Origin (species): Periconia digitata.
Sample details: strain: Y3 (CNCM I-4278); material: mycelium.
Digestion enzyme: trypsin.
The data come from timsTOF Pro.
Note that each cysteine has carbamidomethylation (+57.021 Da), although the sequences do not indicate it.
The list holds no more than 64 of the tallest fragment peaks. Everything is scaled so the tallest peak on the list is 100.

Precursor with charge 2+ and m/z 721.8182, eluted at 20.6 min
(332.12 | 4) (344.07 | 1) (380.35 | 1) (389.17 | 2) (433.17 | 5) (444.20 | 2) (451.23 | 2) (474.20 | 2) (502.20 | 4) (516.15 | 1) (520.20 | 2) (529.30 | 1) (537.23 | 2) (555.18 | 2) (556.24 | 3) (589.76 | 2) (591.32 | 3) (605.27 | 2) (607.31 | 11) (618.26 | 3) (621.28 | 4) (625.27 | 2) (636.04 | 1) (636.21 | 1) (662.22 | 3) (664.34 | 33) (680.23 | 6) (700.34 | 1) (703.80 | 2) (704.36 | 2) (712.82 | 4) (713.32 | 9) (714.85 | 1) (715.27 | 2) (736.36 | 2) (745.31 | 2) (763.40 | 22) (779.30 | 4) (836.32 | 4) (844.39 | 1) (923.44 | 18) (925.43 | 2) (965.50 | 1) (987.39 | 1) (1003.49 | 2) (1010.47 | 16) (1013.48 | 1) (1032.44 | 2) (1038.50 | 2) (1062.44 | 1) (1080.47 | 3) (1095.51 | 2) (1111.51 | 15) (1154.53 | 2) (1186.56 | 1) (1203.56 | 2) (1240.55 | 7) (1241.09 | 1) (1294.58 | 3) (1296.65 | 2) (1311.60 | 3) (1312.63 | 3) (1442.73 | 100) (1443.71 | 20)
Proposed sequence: MAETSCVGPFTSR - near certain
PTMs: only the fixed ones | Molecular formula: C59H95N17O21S2 | Theoretical neutral mass: 1441.6330 Da | Precursor error: -7.7 ppm | Share of listed intensity explained: 43% | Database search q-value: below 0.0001 | Organism: Periconia digitata
Peak labels:
(332.12 | 4)[b3+] (344.07 | 1)[n/a] (380.35 | 1)[n/a] (389.17 | 2)[n/a] (433.17 | 5)[b4+] (444.20 | 2)[n/a] (451.23 | 2)[n/a] (474.20 | 2)[n/a] (502.20 | 4)[n/a] (516.15 | 1)[n/a] (520.20 | 2)[b5+] (529.30 | 1)[n/a] (537.23 | 2)[n/a] (555.18 | 2)[n/a] (556.24 | 3)[n/a] (589.76 | 2)[n/a] (591.32 | 3)[n/a] (605.27 | 2)[n/a] (607.31 | 11)[y5+] (618.26 | 3)[n/a] (621.28 | 4)[n/a] (625.27 | 2)[n/a] (636.04 | 1)[n/a] (636.21 | 1)[n/a] (662.22 | 3)[b6-H2O+] (664.34 | 33)[y6+] (680.23 | 6)[b6+] (700.34 | 1)[n/a] (703.80 | 2)[n/a] (704.36 | 2)[n/a] (712.82 | 4)[precursor-H2O++] (713.32 | 9)[n/a] (714.85 | 1)[n/a] (715.27 | 2)[n/a] (736.36 | 2)[n/a] (745.31 | 2)[n/a] (763.40 | 22)[y7+] (779.30 | 4)[b7+] (836.32 | 4)[b8+] (844.39 | 1)[n/a] (923.44 | 18)[y8+] (925.43 | 2)[n/a] (965.50 | 1)[n/a] (987.39 | 1)[n/a] (1003.49 | 2)[n/a] (1010.47 | 16)[y9+] (1013.48 | 1)[n/a] (1032.44 | 2)[n/a] (1038.50 | 2)[n/a] (1062.44 | 1)[b10-H2O+] (1080.47 | 3)[n/a] (1095.51 | 2)[n/a] (1111.51 | 15)[y10+] (1154.53 | 2)[n/a] (1186.56 | 1)[n/a] (1203.56 | 2)[n/a] (1240.55 | 7)[y11+] (1241.09 | 1)[n/a] (1294.58 | 3)[y12-NH3+] (1296.65 | 2)[n/a] (1311.60 | 3)[y12+] (1312.63 | 3)[n/a] (1442.73 | 100)[n/a] (1443.71 | 20)[n/a]